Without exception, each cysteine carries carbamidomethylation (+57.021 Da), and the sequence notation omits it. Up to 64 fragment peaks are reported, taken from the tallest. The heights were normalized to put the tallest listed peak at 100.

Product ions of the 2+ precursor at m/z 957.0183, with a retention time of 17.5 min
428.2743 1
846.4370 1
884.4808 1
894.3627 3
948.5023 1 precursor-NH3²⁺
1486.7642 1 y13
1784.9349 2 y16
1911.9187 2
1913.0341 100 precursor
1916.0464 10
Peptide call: KQAVPSSEKPTEQKVEK (0.60)
Precursor neutral mass: 1912.022 Da

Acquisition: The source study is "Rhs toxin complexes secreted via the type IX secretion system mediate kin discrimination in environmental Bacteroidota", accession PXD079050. Sample organism: Chryseobacterium nematophagum. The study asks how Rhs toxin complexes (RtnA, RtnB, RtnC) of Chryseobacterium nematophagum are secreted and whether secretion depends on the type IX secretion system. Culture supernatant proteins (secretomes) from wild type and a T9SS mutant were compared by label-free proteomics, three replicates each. The proteins had been digested by trypsin. Instrument = timsTOF HT.